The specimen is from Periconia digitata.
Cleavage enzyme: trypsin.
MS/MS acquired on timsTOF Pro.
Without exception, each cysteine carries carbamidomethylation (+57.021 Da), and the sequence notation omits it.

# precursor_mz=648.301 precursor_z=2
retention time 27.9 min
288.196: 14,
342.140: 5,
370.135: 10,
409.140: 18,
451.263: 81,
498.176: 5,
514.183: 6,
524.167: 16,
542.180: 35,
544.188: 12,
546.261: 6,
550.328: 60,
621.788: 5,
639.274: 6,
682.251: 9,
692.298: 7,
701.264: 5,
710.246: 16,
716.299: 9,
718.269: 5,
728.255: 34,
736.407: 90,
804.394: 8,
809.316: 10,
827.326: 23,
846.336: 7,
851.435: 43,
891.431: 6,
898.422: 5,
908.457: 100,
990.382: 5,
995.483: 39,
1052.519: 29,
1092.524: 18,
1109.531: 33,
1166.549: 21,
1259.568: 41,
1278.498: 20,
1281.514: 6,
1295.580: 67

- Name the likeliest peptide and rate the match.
  EGGGSGDWVYLR
P(correct): 99%

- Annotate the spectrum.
  - 908.457: y(7)
- 736.407: y(5)
- 451.263: y(3)
- 550.328: y(4)
- 851.435: y(6)
- 995.483: y(8)
- 542.180: b(7)-H2O
- 728.255: b(8)-H2O
- 1109.531: y(10)
- 1052.519: y(9)
- 827.326: b(9)-H2O
- 1166.549: y(11)
- 370.135: b(5)-H2O
- 546.261: y(10)-H2O 2+
- 891.431: y(7)-NH3
- 990.382: b(10)-H2O

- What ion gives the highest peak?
  The annotation at m/z 908.457 is y(7), which stands for the last 7 residues (GDWVYLR), charge 1+.

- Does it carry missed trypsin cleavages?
  The peptide contains none.

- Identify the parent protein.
  ferroxidase (PDIGIT_LOCUS1225, A0A9W4U349), residues 169 to 180.